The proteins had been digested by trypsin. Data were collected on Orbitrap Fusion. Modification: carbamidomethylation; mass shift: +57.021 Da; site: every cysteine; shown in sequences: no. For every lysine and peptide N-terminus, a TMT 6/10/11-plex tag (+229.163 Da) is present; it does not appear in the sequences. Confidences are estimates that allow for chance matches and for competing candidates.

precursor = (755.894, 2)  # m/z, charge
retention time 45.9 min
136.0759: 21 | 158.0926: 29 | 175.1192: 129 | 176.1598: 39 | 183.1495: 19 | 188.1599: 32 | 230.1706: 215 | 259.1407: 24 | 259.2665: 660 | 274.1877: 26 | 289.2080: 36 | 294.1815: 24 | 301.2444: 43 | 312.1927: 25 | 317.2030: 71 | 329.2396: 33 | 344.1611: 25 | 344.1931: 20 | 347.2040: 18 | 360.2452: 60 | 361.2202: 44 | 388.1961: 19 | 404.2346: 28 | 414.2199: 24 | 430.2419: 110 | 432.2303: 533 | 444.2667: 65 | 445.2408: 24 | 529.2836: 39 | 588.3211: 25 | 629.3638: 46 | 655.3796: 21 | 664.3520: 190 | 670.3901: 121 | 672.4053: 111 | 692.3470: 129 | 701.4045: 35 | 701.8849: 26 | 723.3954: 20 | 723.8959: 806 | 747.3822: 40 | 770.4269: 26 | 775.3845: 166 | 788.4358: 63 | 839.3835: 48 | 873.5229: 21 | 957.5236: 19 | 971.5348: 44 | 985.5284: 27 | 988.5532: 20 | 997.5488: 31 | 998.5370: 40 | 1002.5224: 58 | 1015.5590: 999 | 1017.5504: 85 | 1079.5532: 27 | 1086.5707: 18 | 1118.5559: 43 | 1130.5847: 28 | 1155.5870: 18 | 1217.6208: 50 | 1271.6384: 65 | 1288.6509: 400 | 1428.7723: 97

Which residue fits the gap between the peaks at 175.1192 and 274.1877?
The difference is 99.0685, which corresponds to valine (V), residue mass 99.0684.

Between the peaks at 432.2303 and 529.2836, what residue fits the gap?
The residue mass of proline (P) is 97.0528, which matches the gap of 97.0533.

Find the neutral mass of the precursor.
Using (m/z − 1.00728) × 2, the mass is 1509.773 Da.

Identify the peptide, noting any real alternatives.
1. SDPYM[+15.9949]PLTSVR (0.99)

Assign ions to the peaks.
ion	m/z
y9-CH4SO	1015.5590
prec-CH4SO^2	723.8959
b2	432.2303
intact tag	230.1706
a4	664.3520
b5-CH4SO	775.3845
b4	692.3470
y1	175.1192
y6	672.4053
b1	317.2030
b5	839.3835
y3	361.2202
prec-NH3^2	747.3822
b3	529.2836
a1	289.2080
y1-NH3	158.0926
a2	404.2346
y10-CH4SO	1130.5847
b7-CH4SO	985.5284
y9	1079.5532
y2	274.1877
int(PLT)	312.1927
b2-H2O	414.2199
int(PLT-H2O)	294.1815
y4-NH3	445.2408
y6-NH3	655.3796
imm Y	136.0759
y3-NH3	344.1931
b8-CH4SO	1086.5707

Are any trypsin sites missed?
There are none.

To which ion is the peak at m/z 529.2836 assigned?
The identity of the m/z 529.2836 peak is b3: the first 3 residues (SDP), charge 1+.

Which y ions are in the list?
y1, y2, y3, y6 and y9.